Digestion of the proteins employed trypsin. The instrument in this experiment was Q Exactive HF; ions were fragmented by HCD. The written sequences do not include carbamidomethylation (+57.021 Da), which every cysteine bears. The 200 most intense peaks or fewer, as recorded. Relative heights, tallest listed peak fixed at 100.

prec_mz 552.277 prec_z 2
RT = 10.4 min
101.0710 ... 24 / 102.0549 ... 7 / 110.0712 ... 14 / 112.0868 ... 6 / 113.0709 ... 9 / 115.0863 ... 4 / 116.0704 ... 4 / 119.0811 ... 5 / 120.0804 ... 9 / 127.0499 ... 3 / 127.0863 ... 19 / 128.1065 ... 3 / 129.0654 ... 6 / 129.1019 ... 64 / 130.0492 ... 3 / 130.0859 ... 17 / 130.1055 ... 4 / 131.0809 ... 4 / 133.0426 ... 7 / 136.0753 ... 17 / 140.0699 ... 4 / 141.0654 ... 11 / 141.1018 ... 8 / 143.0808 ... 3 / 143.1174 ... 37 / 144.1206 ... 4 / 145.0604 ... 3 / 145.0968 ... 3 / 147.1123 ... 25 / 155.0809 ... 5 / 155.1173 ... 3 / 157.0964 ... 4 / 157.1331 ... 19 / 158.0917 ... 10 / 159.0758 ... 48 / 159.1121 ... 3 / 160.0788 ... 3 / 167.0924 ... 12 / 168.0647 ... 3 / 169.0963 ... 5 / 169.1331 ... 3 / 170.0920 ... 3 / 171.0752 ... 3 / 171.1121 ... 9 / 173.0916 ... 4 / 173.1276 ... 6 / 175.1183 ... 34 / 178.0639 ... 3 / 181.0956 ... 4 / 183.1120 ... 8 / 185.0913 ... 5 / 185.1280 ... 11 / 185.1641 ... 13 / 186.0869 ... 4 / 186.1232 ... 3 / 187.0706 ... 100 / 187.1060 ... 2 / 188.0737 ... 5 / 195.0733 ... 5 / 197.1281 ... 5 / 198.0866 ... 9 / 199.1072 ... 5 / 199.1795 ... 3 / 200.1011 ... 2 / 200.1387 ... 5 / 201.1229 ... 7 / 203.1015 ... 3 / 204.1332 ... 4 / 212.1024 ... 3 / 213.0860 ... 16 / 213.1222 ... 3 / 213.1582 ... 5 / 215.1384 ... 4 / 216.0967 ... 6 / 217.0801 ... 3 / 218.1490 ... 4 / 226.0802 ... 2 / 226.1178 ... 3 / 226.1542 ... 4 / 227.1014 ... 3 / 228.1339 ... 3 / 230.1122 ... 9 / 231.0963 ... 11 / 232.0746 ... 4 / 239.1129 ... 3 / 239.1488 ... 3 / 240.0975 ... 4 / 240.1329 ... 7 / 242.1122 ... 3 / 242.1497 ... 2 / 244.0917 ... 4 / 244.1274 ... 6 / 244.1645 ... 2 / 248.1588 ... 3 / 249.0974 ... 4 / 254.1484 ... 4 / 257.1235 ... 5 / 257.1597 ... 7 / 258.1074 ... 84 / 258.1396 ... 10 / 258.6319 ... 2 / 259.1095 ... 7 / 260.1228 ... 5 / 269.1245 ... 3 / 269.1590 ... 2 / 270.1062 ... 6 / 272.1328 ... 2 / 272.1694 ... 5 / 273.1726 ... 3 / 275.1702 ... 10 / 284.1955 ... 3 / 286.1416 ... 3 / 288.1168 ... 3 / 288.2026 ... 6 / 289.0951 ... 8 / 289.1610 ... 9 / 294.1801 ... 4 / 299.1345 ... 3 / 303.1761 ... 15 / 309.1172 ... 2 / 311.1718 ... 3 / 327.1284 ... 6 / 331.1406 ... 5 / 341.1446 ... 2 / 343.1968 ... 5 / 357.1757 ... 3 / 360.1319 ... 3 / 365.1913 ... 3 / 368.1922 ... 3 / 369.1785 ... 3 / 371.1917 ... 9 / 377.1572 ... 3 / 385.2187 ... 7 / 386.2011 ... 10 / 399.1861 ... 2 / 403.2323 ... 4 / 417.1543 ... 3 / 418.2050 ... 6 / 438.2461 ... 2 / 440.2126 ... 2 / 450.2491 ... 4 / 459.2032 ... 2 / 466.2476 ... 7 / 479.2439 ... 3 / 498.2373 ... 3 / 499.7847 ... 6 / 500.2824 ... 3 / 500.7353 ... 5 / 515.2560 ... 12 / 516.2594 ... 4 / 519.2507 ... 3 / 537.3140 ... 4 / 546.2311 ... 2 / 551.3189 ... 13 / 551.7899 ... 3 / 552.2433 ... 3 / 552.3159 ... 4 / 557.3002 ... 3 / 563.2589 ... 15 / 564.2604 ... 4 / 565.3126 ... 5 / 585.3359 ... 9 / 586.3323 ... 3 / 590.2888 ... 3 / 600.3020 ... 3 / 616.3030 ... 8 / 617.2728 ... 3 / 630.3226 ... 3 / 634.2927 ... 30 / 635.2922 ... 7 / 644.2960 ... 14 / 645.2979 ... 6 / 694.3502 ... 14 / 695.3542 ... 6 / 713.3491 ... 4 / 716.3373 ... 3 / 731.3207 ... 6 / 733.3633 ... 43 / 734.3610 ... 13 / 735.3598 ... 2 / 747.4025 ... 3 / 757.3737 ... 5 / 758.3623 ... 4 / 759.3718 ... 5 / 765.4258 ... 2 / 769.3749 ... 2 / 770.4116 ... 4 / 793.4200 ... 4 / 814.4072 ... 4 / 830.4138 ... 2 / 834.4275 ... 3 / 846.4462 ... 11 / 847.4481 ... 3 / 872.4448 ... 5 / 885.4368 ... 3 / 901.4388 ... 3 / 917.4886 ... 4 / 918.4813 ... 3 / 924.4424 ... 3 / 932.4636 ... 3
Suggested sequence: DAAIVACQQK (99%)
Intensity explained: 41%; Residues the ladder does not order: D1-A2
Assigned peaks:
mz,ion
187.0706,b(2)
258.1074,b(3)
129.1019,y(1)-H2O
159.0758,a(2)
733.3633,y(6)
634.2927,y(5)
147.1123,y(1)
101.0710,immonium Q
130.0859,y(1)-NH3
563.2589,y(4)
734.3610,y(6) M+1
846.4462,y(7)
386.2011,y(3)-NH3
275.1702,y(2)
371.1917,b(4)
230.1122,a(3)
259.1095,b(3) M+1
635.2922,y(5) M+1
133.0426,immonium C(cam)
257.1597,y(2)-H2O
385.2187,y(3)-H2O
188.0737,b(2) M+1
343.1968,a(4)
331.1406,VAC internal
403.2323,y(3)
917.4886,y(8)
240.0975,b(3)-H2O
130.1055,y(1)-H2O M+1
564.2604,y(4) M+1
417.1543,CQQ internal
360.1319,ACQ internal
716.3373,y(6)-NH3
284.1955,AIV internal
617.2728,y(5)-NH3
847.4481,y(7) M+1
160.0788,a(2) M+1
459.2032,VACQ internal
546.2311,y(4)-NH3
735.3598,y(6) M+2